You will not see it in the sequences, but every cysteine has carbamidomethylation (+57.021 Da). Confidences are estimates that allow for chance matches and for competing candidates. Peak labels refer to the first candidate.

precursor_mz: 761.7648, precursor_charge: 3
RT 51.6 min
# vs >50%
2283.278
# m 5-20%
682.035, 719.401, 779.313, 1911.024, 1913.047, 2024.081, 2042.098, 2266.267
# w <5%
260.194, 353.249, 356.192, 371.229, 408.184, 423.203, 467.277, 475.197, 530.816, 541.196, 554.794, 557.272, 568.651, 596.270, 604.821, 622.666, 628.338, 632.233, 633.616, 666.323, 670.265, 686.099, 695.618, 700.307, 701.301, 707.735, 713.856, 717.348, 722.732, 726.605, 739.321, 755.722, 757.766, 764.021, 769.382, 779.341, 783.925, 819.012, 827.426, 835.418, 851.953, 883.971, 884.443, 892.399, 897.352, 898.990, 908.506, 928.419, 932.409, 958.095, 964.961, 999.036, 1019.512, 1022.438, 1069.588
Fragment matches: 260.194 -> y2, 851.953 -> y15^2, 908.506 -> y16^2, 1913.047 -> y17, 2042.098 -> y18, 371.229 -> b3, 898.990 -> b16^2, 1911.024 -> b17, 2024.081 -> b18, 1069.588 -> y19-17^2, 2283.278 -> precursor
Top hit: KIEPLHELVPSRDPNANILK
Probability correct: 0.90
PTMs: none | Chemical formula: C102H171N29O30 | Explained intensity: 54% | Backbone bonds with an ion: 7 of 19 | Neutral mass: 2282.273 Da | Residues whose order the peaks leave open: K1-I2, H6-A16, L19-K20

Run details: The sample was digested using trypsin. These spectra were measured on timsTOF Pro.